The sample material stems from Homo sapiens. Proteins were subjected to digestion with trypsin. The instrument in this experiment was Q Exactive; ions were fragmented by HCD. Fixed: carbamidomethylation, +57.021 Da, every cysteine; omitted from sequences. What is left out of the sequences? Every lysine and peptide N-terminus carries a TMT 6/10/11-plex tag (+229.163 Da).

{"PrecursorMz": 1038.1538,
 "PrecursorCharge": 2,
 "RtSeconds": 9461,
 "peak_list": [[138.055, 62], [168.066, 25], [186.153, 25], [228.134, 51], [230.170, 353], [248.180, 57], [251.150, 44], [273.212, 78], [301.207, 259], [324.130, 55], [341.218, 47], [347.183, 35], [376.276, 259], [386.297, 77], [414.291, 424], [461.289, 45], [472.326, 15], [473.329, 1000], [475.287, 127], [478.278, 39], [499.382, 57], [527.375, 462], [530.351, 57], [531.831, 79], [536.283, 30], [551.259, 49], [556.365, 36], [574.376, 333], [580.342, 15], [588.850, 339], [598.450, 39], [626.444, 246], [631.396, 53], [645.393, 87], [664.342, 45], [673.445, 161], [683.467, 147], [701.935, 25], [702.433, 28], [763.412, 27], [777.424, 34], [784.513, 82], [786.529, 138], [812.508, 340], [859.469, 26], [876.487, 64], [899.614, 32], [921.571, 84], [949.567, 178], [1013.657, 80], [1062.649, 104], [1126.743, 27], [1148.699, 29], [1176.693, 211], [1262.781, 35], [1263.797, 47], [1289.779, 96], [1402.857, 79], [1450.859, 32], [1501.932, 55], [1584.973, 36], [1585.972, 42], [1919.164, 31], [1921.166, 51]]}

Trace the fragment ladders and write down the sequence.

The precursor ion (m/z 1038.1538, charge 2+) has a neutral mass of 2074.293 Da.

y ladder (C-terminus first), start = water + proton (19.018):
y1 376.276: +357.258 = K(+229.16)
y2 473.329: +97.053 = P
y3 574.376: +101.047 = T
y4 673.445: +99.069 = V
y5 786.529: +113.084 = L/I
y6 899.614: +113.085 = L/I
y7 1013.657: +114.043 = N
y8 1126.743: +113.086 = L/I
y9 1263.797: +137.054 = H
Gap between the last y ion and the whole peptide (MH+): 811.50 = a gap of unknown composition

Reading from the N-terminal end, the b series starts at a proton (1.007):
b1 301.207: +300.200 = A with the terminal +229.16
b2 414.291: +113.084 = L/I
b3 527.375: +113.084 = L/I
b4 626.444: +99.069 = V
b5 683.467: +57.023 = G
b6 812.508: +129.041 = E
b7 949.567: +137.059 = H
b8 1062.649: +113.082 = L/I
b9 1176.693: +114.044 = N
b10 1289.779: +113.086 = L/I
b11 1402.857: +113.078 = L/I
b12 1501.932: +99.075 = V
Going from the last b ion to the whole peptide (MH+ minus water): 555.36 = a gap of unknown composition

Calculated mass 2074.292 Da; matched peptide ALLVGEHLNIIVTPK. These steps cannot tell L from I.

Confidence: near certain, 99%
Interpreted peaks: 228.134 (internal LN), 230.170 (whole tag), 251.150 (internal HL), 273.212 (a1+), 301.207 (b1+), 324.130 (internal GEH), 341.218 (internal LNI), 376.276 (y1+), 386.297 (a2+), 414.291 (b2+), 473.329 (y2+), 475.287 (b7++), 478.278 (internal HLNI), 499.382 (a3+), 527.375 (b3+), 531.831 (b8++), 556.365 (y3-H2O+), 574.376 (y3+), 580.342 (b9-NH3++), 588.850 (b9++), 598.450 (a4+), 626.444 (b4+), 645.393 (b10++), 673.445 (y4+), 683.467 (b5+), 701.935 (b11++), 702.433 (b11++ M+1), 784.513 (a6+), 786.529 (y5+), 812.508 (b6+), 899.614 (y6+), 921.571 (a7+), 949.567 (b7+), 1013.657 (y7+), 1062.649 (b8+), 1126.743 (y8+), 1148.699 (a9+), 1176.693 (b9+), 1263.797 (y9+), 1289.779 (b10+), 1402.857 (b11+), 1501.932 (b12+), 1584.973 (b13-H2O+), 1585.972 (b13-H2O+ M+1)